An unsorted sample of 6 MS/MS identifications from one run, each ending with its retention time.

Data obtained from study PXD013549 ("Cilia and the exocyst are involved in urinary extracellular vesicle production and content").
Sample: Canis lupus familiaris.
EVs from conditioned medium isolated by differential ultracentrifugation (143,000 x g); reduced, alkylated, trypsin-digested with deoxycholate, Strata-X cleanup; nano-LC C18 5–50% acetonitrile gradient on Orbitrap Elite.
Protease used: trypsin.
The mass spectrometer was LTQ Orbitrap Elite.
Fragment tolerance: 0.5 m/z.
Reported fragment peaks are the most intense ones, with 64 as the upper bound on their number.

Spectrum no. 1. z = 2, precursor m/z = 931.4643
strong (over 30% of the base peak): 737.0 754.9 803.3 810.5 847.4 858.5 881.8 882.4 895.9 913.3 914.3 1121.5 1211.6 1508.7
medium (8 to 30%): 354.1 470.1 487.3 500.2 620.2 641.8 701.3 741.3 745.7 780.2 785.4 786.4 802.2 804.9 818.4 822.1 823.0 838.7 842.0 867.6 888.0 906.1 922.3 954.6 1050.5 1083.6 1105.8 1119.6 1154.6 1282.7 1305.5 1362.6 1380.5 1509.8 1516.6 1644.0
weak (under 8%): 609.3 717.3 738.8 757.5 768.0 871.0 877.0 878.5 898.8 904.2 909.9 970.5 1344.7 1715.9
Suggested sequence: APGQPEAGAGREPSGPGQAK
Reliability: confident
Assignments:
  354.1 b4
  500.2 y5
  641.8 y14++
  741.3 y8
  754.9 y16++
  818.4 b10-H2O
  823.0 b18++
  847.4 y18++
  858.5 b19++
  895.9 y19++
  922.3 precursor-H2O++
  1083.6 y11
  1121.5 b12
  1154.6 y12
  1211.6 y13
  1282.7 y14
  1305.5 b14
  1344.7 b15-H2O
  1362.6 b15
  1508.7 y16
  1509.8 y16 13C
  1715.9 b19
RT (min): 35.6

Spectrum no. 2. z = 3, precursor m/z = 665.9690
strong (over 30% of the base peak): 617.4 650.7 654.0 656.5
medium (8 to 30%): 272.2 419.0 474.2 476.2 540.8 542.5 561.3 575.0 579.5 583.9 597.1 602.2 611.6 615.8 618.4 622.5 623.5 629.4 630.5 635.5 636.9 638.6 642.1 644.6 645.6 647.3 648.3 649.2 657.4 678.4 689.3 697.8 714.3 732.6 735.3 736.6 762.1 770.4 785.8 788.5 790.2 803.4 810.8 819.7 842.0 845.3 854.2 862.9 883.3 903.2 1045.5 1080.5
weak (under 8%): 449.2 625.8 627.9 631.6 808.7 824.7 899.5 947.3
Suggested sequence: RSTSSDTSEELNSQDSPR
Reliability: confident
Assignments:
  272.2 y2
  474.2 y4
  476.2 b9++
  540.8 b10++
  602.2 y5
  654.0 b12++
  689.3 y6
  697.8 b13++
  735.3 b7
  762.1 b14++
  803.4 y7
  819.7 b15++
  862.9 b16++
  899.5 y8-NH3
  1045.5 y9
  1080.5 b10
RT (min): 37.0

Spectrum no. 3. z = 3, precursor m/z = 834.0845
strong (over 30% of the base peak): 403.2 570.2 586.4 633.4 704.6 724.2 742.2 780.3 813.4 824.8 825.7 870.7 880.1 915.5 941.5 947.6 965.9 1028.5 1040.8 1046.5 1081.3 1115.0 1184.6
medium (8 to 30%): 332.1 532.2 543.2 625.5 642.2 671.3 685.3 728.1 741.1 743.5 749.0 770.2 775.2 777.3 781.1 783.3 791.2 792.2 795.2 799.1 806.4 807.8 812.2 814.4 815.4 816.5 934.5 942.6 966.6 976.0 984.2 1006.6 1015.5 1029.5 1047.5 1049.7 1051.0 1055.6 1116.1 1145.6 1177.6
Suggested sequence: AAQEAVTAAGASAQQVVDQATEAGQK
Reliability: confident
Assignments:
  332.1 y3
  403.2 y4
  532.2 y5
  570.2 b6
  633.4 y6
  671.3 b7
  704.6 y7
  728.1 b16++ or y14-H2O++
  742.2 b8
  777.3 b17++
  780.3 y15++
  813.4 b9
  814.4 b9 13C
  815.4 y8-NH3
  880.1 y18++
  915.5 y19++
  934.5 b20++
  941.5 b11
  942.6 b11 13C
  947.6 y9
  965.9 y20++
  976.0 b21-H2O++
  1015.5 y21++
  1028.5 b12
  1029.5 b12 13C
  1040.8 b22-H2O++
  1046.5 y10
  1047.5 y10 13C
  1049.7 b22++
  1051.0 y22++
  1145.6 y11
  1177.6 b25++
RT (min): 106.2

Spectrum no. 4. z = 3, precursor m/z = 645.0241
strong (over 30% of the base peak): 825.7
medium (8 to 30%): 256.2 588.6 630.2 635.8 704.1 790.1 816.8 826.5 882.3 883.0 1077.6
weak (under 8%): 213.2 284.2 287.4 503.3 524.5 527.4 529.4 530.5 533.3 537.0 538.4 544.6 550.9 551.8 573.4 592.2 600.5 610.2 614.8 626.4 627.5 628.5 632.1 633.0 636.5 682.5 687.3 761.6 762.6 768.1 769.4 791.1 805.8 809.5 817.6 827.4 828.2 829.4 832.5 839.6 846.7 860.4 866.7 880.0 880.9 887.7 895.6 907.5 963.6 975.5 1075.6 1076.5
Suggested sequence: [+57.0215]-ILAGDKNYITVDELRR
Reliability: fairly confident
Assignments:
  256.2 a2
  284.2 b2
  573.4 y4
  588.6 y15+++
  704.1 y11++
  761.6 y12++
  790.1 y13++
  816.8 y14-H2O++ or y14-NH3++
  825.7 y14++
  880.0 b15++
  882.3 y15++
RT (min): 81.3

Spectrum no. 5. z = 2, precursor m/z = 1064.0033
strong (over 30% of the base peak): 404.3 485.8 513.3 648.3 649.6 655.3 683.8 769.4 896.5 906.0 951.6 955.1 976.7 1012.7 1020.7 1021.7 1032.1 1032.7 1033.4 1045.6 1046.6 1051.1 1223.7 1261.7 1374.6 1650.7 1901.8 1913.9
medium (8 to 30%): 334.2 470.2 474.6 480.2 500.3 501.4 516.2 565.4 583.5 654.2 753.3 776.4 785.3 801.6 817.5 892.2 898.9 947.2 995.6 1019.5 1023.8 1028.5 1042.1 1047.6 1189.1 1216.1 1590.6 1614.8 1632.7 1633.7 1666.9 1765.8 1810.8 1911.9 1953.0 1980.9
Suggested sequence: TNTC[+57.0215]PSDKEVEIAYSDVAK
Reliability: confident
Assignments:
  753.3 y7
  776.4 b7
  906.0 y16++ or b16++
  995.6 y9
  1223.7 y11
  1261.7 b11
  1374.6 b12
  1590.6 b14-H2O
  1650.7 y15
  1810.8 b16 or y16
  1911.9 y17
  1980.9 b18
RT (min): 102.7

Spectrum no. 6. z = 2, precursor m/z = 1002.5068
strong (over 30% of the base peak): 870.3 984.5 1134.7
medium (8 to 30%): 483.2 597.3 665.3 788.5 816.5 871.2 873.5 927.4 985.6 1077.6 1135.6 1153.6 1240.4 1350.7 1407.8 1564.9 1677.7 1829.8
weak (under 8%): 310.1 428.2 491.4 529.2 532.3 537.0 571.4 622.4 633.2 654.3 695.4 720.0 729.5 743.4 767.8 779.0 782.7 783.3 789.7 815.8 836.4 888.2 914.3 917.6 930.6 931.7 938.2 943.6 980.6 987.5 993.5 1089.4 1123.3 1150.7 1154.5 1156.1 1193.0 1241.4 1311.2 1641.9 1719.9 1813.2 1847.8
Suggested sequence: [+57.0215]-LRLPQVSPADSGEYVC[+57.0215]R
Reliability: fairly confident
Assignments:
  310.1 b2-NH3
  597.3 y4
  665.3 b5
  783.3 y6
  870.3 y7
  871.2 y7 13C
  917.6 y16++
  930.6 b8-H2O
  993.5 precursor-H2O++
  1134.7 b10
  1135.6 b10 13C
  1153.6 y10
  1154.5 y10 13C
  1240.4 y11
  1241.4 y11 13C
  1407.8 b13
  1564.9 y14
  1641.9 a15
  1677.7 y15
  1829.8 b16
RT (min): 89.0